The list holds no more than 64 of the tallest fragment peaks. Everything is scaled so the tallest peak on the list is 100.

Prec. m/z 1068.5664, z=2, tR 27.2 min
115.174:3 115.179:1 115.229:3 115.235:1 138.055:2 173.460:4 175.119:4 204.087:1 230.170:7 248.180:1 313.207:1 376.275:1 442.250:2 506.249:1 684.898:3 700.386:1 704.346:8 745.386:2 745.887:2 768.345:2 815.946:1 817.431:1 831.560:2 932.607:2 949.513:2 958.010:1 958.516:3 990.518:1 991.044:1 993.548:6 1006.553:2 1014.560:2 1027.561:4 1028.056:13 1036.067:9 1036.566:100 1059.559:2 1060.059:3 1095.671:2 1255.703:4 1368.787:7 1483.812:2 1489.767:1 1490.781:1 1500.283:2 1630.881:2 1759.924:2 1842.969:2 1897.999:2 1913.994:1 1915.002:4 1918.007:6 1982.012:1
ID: (+229.16)-M(+15.99)EFDIC(+57.02)YTSVLK(+229.16)R
How sure: 99%
Elemental formula: C89[13C]8H156N20[15N]2O27S2
Calculated monoisotopic mass: 2135.1161 Da
Mass error: +1.0 ppm
Share of listed intensity explained: 65%
Bond coverage: 9 of 12
From protein: Phosphoglycerate mutase 2 (PGAM2, P15259)
Location: 50-62
Neutral mass: 2135.118 Da
Order not shown by the fragments: S9-K12
Ions assigned: {"y1+": 175.119, "intact tag": 230.170, "b2-CH4SO+": 442.250, "b2+": 506.249, "y9++": 684.898, "b4-CH4SO+": 704.346, "b4+": 768.345, "y11++": 815.946, "b5-CH4SO+": 817.431, "y5+": 831.560, "y6+": 932.607, "precursor-CH4SO++": 1036.566, "precursor-H2O++": 1059.559, "precursor-NH3++": 1060.059, "y7+": 1095.671, "y8+": 1255.703, "y9+": 1368.787, "y10+": 1483.812, "y11+": 1630.881, "y12+": 1759.924}

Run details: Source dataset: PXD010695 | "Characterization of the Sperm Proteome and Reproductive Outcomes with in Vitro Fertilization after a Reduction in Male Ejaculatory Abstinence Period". Origin (species): Homo sapiens. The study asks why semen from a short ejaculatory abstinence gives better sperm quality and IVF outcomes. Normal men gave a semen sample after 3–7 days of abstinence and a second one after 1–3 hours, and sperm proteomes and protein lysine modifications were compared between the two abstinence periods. Experimental condition: material: sperm from semen; clinical group: normal. Enzymatic digestion was performed using trypsin. Mass spectrometer Orbitrap Fusion, fragmentation HCD.